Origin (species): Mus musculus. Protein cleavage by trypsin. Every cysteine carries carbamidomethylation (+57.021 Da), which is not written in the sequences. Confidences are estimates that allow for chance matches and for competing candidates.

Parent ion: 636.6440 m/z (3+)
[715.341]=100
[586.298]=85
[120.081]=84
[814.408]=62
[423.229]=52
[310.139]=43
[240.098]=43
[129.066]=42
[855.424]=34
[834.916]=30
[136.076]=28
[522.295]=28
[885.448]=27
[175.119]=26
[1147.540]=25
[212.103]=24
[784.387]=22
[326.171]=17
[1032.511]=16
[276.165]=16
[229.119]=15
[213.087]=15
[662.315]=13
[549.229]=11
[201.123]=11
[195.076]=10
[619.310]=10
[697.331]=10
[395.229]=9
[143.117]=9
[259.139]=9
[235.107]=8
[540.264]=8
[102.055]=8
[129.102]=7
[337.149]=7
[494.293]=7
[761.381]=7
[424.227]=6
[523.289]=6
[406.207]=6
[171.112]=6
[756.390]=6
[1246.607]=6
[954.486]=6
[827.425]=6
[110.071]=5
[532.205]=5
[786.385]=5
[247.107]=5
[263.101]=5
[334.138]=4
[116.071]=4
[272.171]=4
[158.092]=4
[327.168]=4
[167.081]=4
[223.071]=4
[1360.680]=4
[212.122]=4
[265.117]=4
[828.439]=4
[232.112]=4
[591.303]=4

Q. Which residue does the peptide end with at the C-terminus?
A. Arginine (R).

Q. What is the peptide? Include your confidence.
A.
1. (pyro)-QQPPDLVDFAVEYFTR (high)

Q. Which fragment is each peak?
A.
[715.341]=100 y5
[586.298]=85 y4
[120.081]=84 immonium F
[814.408]=62 y6
[423.229]=52 y3
[310.139]=43 internal PPD
[240.098]=43 b2
[129.066]=42 n/a
[855.424]=34 n/a
[834.916]=30 y14++
[136.076]=28 immonium Y
[522.295]=28 internal PPDLV
[885.448]=27 y7
[175.119]=26 y1
[1147.540]=25 y9
[212.103]=24 a2
[784.387]=22 n/a
[326.171]=17 internal PDL
[1032.511]=16 y8
[276.165]=16 y2
[229.119]=15 internal DL
[213.087]=15 internal PD
[662.315]=13 b6
[549.229]=11 b5
[201.123]=11 internal DL-CO
[195.076]=10 n/a
[619.310]=10 n/a
[697.331]=10 y5-H2O
[395.229]=9 n/a
[143.117]=9 internal AV-CO
[259.139]=9 y2-NH3
[235.107]=8 internal DF-CO
[540.264]=8 internal PDLVD
[102.055]=8 immonium E
[129.102]=7 n/a
[337.149]=7 b3
[494.293]=7 n/a
[761.381]=7 b7
[424.227]=6 n/a
[523.289]=6 n/a
[406.207]=6 y3-NH3
[171.112]=6 internal AV
[756.390]=6 n/a
[1246.607]=6 y10
[954.486]=6 n/a
[827.425]=6 n/a
[110.071]=5 n/a
[532.205]=5 b5-NH3
[786.385]=5 y13++
[247.107]=5 n/a
[263.101]=5 internal DF
[334.138]=4 internal DFA
[116.071]=4 n/a
[272.171]=4 n/a
[158.092]=4 y1-NH3
[327.168]=4 n/a
[167.081]=4 n/a
[223.071]=4 b2-NH3
[1360.680]=4 n/a
[212.122]=4 y3++
[265.117]=4 n/a
[828.439]=4 n/a
[232.112]=4 n/a
[591.303]=4 n/a

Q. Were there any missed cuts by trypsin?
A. Zero missed sites.

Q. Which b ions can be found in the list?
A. b2, b3, b5, b6 and b7.

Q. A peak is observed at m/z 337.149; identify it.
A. The identity of the m/z 337.149 peak is b3: the first 3 residues (QQP), charge 1+.

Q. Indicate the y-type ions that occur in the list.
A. y1, y2, y3, y4, y5, y6, y7, y8, y9, y10, y13 and y14.